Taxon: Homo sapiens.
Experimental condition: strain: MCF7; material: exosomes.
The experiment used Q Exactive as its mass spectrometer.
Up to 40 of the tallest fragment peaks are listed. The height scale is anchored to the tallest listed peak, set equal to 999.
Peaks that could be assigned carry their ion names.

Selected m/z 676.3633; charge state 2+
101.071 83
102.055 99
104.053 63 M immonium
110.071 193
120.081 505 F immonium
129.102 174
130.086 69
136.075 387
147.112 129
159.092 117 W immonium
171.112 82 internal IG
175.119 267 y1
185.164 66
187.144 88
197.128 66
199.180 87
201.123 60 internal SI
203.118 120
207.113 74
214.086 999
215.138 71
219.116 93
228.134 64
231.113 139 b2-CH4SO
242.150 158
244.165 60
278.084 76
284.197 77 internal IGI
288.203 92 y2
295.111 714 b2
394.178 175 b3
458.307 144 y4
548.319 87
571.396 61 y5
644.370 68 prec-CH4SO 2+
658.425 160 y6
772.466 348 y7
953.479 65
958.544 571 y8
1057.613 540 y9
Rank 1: FM[+15.9949]VWNSIGIIR (confidence 99%)
Mods: oxidation on M2 | Calculated monoisotopic mass: 1350.7118 Da | Explained intensity: 56% | Bond coverage: 8 of 10 | Protein: WD repeat and HMG-box DNA-binding protein 1 (WDHD1, O75717) | Precursor neutral mass: 1350.712 Da | Order taken from the database: F1-M2, G8-I9